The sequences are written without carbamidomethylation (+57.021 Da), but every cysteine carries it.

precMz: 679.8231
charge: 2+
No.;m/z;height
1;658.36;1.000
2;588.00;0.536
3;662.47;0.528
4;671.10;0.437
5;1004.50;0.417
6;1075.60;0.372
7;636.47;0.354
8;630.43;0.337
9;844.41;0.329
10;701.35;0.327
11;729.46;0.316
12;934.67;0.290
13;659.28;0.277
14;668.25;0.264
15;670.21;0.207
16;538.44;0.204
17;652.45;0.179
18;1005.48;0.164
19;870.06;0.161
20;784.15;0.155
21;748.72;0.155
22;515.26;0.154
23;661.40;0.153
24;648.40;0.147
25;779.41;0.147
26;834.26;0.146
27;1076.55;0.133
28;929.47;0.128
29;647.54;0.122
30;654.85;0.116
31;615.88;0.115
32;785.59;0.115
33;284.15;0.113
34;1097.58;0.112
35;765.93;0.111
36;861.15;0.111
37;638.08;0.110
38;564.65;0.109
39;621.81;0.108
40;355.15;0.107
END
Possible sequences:
  ALVACDAPNNASR - firm, 99%
Elemental formula: C54H91N19O20S | Error: -6.8 ppm | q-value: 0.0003 | Protein: RRM domain-containing protein (CHLRE_09g395436v5, A0A2K3DEI3) | Residues: 118-130 | Taxon: Chlamydomonas reinhardtii | Precursor neutral mass: 1357.632 Da | Order not shown by the fragments: A1-L2, P8-A11, S12-R13
Ion assignments: 284.15 b3; 355.15 b4; 515.26 b5; 538.44 y10++; 588.00 y11++; 630.43 b6; 658.36 y6; 659.28 y6 iso1; 671.10 prec-H2O++; 701.35 b7; 729.46 y7; 844.41 y8; 1004.50 y9; 1005.48 y9 iso1; 1075.60 y10; 1076.55 y10 iso1; 1097.58 b11

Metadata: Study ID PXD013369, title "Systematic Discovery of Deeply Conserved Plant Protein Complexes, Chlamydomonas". The sample under study is from Chlamydomonas reinhardtii. Sample details: run type: fraction series; strain: UTEX 2337 (cell wall-less); material: whole cells; extract: nuclear extract (CelLytic PN kit); method: size exclusion fractionation (BioSep-SEC-s4000), Orbitrap Fusion; fraction: 34. The proteins underwent trypsin digestion. MS2 resolution: low (0.5 m/z tolerance).